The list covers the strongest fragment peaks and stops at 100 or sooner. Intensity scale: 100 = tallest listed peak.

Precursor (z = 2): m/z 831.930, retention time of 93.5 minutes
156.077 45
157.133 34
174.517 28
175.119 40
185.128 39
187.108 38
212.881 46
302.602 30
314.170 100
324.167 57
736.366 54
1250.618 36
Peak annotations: 156.077 [y1], 324.167 [y3], 736.366 [y7], 1250.618 [y12], 185.128 [b2], 314.170 [b3], 157.133 [a2], 187.108 [int. SV]
Proposed sequence: LAEVAGWTVPSVEPAH [90%]
Modifications: none
Monoisotopic mass: 1661.8413 Da
Matched intensity: 74%
Bonds covered: 6 of 15
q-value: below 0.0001
Precursor neutral mass: 1661.845 Da
Order not shown by the fragments: L1-A2, A5-V9, P10-E13, P14-A15

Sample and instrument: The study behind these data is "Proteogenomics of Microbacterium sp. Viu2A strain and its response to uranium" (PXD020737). Source species: Microbacterium sp. The sample: strain: Viu2A. Protease: trypsin. Instrument used: Q Exactive HF.